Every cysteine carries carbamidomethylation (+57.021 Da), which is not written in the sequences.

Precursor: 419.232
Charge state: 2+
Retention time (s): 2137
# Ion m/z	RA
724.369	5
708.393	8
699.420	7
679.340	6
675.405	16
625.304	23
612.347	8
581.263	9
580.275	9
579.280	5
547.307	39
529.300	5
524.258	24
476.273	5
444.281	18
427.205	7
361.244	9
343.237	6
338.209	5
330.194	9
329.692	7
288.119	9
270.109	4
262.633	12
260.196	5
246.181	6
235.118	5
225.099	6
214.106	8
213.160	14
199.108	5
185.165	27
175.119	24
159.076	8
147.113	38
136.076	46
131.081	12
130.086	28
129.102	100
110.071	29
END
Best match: LVTPHDR
Assignment confidence: 99%
Modified residues: none
Calculated mass: 836.4505 Da
Explained intensity: 27%
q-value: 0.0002
From protein: SHC-transforming protein 1 (Shc1, P98083)
Location: 322-328
Protein's organism: Mus musculus
Residues whose order the peaks leave open: H5-D6
Labelled peaks: immonium H = 110.071 | y1 = 175.119 | a2 = 185.165 | b2 = 213.160 | y4++ = 262.633 | y3 = 427.205 | y4 = 524.258 | y5 = 625.304 | y6 = 724.369

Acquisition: The material is from Mus musculus. Proteolysis: trypsin. The mass spectrometer used was Orbitrap Exploris 480, with HCD as the fragmentation method.